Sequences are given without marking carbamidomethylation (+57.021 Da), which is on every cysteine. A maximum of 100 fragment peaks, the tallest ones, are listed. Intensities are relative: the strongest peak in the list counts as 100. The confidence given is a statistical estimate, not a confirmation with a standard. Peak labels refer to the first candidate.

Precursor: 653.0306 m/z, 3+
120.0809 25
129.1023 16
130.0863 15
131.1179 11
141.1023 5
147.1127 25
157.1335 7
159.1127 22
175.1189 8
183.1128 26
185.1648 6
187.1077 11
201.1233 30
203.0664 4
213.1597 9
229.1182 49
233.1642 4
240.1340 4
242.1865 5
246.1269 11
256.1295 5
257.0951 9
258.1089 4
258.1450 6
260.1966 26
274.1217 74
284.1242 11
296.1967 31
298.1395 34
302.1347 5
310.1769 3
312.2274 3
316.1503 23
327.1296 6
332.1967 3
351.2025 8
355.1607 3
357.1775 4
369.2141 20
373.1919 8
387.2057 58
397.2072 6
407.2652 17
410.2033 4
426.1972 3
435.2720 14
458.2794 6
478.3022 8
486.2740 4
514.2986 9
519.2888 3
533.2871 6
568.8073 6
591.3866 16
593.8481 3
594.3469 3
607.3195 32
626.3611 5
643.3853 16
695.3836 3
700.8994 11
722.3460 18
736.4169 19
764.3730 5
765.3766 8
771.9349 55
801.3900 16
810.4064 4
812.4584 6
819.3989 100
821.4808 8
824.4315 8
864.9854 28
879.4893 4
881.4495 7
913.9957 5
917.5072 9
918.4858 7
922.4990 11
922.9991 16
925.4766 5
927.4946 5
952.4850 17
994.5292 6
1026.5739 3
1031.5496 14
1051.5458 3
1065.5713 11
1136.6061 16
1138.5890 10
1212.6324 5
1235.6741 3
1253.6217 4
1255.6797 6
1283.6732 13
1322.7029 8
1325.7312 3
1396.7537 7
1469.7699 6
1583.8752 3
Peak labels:
mz,ion
771.9349,y14^2
229.1182,b2
298.1395,b3-18
296.1967,y5^2
201.1233,a2
864.9854,y16^2
260.1966,y2
120.0809,immonium F
147.1127,y1
316.1503,b3
736.4169,y13^2
407.2652,y3
591.3866,y5
922.9991,y17^2 M+1
643.3853,y11^2
129.1023,y1-18
130.0863,y1-17
700.8994,y12^2
922.4990,y17^2
284.1242,internal DSV-18
917.5072,y8
478.3022,y4
397.2072,b4-18
327.1296,internal PND
258.1450,internal SVA
812.4584,y15-18^2
302.1347,internal DSV
242.1865,y2-18
258.1089,internal AAD
240.1340,internal SVA-18
357.1775,internal VAAD
594.3469,y10^2 M+1
332.1967,internal IAF
593.8481,y10^2
Top candidate: LDSVAADVLRPNDIAFLK, firm
Explained intensity: 42%
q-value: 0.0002
Observed mass: 1956.070 Da
Residues whose order the peaks leave open: L9-R10, P11-D13

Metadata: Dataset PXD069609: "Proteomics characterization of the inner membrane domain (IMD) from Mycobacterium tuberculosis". The sample was prepared from Mycobacterium tuberculosis TBR27. Recorded for this sample: material: inner membrane domain fraction; medium: Middlebrook 7H9 with OADC. Proteolytic enzyme: trypsin. Instrument: Q Exactive.